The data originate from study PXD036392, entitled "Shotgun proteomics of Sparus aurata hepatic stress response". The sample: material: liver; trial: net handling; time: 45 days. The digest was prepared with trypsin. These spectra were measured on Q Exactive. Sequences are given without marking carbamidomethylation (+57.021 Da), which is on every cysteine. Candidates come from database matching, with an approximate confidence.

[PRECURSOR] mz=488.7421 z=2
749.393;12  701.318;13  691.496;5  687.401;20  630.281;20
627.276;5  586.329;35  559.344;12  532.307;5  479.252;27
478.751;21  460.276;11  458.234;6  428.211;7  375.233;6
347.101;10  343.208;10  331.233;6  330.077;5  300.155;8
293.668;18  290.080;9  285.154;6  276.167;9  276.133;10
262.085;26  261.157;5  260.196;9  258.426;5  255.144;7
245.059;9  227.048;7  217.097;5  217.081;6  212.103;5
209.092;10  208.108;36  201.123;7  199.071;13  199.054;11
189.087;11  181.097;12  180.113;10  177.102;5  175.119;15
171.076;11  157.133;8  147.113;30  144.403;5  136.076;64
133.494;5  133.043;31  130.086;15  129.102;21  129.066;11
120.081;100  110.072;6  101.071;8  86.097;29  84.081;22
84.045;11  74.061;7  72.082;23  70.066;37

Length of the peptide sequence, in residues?
9 residues in total.

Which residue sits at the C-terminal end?
Lysine [K].

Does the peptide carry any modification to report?
None.

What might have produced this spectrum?
- CEGAVEALK - 99%

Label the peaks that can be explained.
72.082 imm V, 84.045 imm E-18, 84.081 imm K-17, 86.097 imm L/I, 129.102 y1-18, 130.086 y1-17, 133.043 a1, 147.113 y1, 260.196 y2, 262.085 a2, 290.080 b2, 300.155 internal-AVE, 331.233 y3, 347.101 b3, 460.276 y4, 559.344 y5, 687.401 y7

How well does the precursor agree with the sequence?
A theoretical m/z of 488.7420 puts the error at +0.1 ppm.

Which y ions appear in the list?
y1, y2, y3, y4, y5 and y7.

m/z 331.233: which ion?
The ion y3 accounts for m/z 331.233: the last 3 residues (ALK), charge 1+.